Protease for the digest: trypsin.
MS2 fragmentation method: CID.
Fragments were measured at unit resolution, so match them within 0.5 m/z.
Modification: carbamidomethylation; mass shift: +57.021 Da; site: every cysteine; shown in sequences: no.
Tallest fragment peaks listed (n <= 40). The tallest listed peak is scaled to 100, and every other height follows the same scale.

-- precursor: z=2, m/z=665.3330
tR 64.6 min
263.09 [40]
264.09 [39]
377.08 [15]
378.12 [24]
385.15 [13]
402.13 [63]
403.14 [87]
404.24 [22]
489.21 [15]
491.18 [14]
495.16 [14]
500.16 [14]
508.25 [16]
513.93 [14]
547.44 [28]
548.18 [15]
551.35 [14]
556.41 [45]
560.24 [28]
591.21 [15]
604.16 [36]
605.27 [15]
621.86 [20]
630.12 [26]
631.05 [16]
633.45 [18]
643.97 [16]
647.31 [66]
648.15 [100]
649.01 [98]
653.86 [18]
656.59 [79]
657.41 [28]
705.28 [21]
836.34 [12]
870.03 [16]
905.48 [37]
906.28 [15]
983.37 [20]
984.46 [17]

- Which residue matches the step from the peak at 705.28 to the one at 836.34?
  Observed 131.06, residue mass 131.04, matched to methionine (M).

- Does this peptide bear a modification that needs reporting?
  Yes - oxidation on M4.

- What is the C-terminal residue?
  K, that is, lysine.

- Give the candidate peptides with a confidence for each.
  #1 AFQM[Oxidation]MTSLGSLK: 90%
#2 AFQMM[Oxidation]TSLGSLK: 5%
Too few site-determining ions to place the modification firmly.

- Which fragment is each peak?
  y6 = 604.16; y7 = 705.28; y8 = 836.34; y10^2+ = 556.41; y5-17 = 500.16; y9 or b9 = 983.37; prec-18^2+ = 656.59; y6 isotope = 605.27

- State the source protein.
  Octaprenyl diphosphate synthase (ispB, P0AD57), residues 119 to 130.

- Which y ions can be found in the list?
  y6, y7, y8 and y10.